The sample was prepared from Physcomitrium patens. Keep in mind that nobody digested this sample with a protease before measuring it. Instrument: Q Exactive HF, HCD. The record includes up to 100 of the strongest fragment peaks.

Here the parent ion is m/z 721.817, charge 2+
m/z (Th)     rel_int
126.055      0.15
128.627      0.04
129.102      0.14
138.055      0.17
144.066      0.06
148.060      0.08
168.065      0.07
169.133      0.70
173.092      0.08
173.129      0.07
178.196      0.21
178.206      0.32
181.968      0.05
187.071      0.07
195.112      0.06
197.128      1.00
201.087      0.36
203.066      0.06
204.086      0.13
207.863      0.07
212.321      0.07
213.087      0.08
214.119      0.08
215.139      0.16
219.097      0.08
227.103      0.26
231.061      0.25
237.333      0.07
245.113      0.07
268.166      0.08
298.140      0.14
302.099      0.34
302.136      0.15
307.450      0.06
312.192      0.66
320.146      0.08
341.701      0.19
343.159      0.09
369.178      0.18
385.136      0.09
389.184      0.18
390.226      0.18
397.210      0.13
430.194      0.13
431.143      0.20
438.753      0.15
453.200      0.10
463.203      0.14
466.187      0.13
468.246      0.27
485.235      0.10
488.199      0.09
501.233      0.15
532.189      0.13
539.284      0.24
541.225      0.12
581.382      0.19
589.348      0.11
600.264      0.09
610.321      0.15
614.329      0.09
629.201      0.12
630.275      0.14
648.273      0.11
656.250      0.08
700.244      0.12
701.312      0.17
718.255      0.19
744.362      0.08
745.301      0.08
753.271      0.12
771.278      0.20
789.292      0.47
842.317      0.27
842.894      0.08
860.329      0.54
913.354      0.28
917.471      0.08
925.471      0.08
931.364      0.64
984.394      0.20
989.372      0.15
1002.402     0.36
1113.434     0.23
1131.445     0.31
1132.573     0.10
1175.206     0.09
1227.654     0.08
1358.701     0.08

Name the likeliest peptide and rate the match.
DDAETDAAAAAEPVP
Reliability: 99%
Could also be: none in contention

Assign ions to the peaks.
y2-H2O at 197.128, a2 at 203.066, AAA internal at 214.119, y2 at 215.139, b2 at 231.061, AEP internal at 298.140, b3 at 302.099, AET internal at 302.136, y3 at 312.192, AAAE internal at 343.159, AAEP internal at 369.178, AEPV internal at 397.210, b4 at 431.143, b5 at 532.189, b6-H2O at 629.201, b7-H2O at 700.244, b7 at 718.255, b8-H2O at 771.278, b8 at 789.292, b9-H2O at 842.317, b9 at 860.329, b10-H2O at 913.354, b10 at 931.364, b11-H2O at 984.394, b11 at 1002.402, b12-H2O at 1113.434, b12 at 1131.445

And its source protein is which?
Small ribosomal subunit protein eS1 (LOC112294934, A9RMS0), residues 249 to 263.

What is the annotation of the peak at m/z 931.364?
The peak at m/z 931.364 is b10: the first 10 residues (DDAETDAAAA), charge 1+.

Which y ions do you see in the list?
y2 and y3.